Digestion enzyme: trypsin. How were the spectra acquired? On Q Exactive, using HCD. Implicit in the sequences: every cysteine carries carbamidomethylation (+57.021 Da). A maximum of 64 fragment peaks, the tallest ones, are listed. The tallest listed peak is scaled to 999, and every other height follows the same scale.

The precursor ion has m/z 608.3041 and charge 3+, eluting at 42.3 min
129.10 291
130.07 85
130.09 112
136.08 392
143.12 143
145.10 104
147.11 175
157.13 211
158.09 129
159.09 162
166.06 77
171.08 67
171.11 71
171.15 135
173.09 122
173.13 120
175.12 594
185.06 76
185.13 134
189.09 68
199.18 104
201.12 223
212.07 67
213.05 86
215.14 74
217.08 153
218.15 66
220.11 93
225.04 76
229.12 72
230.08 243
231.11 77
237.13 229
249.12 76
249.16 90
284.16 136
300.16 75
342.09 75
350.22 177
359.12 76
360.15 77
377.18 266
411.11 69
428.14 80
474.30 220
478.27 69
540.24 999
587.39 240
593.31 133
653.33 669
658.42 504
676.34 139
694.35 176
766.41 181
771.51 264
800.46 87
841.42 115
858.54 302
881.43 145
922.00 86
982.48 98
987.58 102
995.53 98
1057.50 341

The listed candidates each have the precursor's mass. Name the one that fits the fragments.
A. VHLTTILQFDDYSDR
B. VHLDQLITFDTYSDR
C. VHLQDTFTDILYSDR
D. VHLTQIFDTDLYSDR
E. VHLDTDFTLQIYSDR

C fits best. Matches (b and y ions) = 5 for A, 6 for B, 14 for C, 6 for D and 7 for E.

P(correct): 0.99
Fragment ions:
y1 175.12
y3 377.18
y4 540.24
y5 653.33
y6 766.41
y7 881.43
y8 982.48
b2 237.13
b3 350.22
b4 478.27
b5 593.31
b6 694.35
b7 841.42
b9 1057.50
y1-NH3 158.09
y3-NH3 360.15
b6-H2O 676.34
internal-DT-CO 189.09
internal-DI-CO 201.12
internal-DT 217.08
internal-DI 229.12
internal-TF-H2O 231.11
internal-TF 249.12
Y immonium 136.08